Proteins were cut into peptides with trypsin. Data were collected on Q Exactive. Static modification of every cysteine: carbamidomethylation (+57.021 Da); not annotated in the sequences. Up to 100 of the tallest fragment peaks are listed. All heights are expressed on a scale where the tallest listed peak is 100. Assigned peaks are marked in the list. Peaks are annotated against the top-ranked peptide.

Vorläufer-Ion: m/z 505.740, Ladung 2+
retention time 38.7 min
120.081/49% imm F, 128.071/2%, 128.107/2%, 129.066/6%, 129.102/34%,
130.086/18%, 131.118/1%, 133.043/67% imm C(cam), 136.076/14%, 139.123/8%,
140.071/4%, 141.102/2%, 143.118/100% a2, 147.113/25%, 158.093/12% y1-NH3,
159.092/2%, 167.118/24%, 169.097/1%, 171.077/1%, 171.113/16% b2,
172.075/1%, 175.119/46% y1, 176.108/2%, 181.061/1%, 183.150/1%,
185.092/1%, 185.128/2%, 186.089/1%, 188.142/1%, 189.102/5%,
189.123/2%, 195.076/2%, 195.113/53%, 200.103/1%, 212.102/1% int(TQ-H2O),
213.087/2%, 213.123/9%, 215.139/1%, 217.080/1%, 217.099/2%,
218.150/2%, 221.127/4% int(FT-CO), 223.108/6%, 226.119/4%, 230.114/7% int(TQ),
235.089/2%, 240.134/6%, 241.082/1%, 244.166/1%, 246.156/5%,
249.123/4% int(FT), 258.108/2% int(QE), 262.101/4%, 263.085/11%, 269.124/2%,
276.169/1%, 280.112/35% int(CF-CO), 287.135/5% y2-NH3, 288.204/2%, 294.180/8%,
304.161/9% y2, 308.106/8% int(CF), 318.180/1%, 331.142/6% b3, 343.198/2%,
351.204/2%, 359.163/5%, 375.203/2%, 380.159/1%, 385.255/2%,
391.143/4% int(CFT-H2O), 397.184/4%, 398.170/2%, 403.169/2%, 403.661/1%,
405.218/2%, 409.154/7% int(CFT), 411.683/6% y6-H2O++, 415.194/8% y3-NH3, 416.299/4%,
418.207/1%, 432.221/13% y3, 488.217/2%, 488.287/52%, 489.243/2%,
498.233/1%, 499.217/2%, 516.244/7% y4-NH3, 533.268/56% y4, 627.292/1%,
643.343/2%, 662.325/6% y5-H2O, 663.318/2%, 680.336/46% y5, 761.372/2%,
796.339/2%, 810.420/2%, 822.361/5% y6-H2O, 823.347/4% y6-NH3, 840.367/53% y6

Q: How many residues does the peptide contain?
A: The peptide has 8 residues.

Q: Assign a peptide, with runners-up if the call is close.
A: GICFTQER [0.99]

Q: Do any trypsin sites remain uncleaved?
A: None.

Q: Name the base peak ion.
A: At m/z 143.118 the ion is a2, which denotes the first 2 residues (GI), charge 1+, minus CO.